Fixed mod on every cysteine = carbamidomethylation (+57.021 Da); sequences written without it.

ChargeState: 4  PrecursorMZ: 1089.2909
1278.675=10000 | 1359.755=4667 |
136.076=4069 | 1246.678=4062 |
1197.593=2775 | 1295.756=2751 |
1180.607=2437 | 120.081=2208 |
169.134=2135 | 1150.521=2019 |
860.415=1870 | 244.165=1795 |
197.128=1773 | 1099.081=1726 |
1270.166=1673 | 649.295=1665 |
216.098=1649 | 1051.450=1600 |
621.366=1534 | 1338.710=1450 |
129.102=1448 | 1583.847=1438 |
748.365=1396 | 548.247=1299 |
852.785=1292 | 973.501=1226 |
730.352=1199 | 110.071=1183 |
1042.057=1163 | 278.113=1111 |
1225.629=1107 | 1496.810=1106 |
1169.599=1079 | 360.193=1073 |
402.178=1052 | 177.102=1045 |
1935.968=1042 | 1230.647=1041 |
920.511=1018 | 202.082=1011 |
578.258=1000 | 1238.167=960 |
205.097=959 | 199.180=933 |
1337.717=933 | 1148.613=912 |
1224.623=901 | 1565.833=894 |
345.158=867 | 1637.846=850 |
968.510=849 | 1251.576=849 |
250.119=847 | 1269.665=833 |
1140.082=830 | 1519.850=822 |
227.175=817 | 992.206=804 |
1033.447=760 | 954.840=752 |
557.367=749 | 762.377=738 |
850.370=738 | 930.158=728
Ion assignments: nothing assigned
Best match: unidentified

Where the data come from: In terms of species, the sample is from Borreliella burgdorferi. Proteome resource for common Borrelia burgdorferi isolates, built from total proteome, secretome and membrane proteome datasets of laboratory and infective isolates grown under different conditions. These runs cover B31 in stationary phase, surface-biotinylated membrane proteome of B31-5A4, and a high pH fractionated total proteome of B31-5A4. Sample details: run type: fraction series; strain: B31-5A4; extract: total proteome, high pH reversed-phase fractionation; fraction: fraction 13.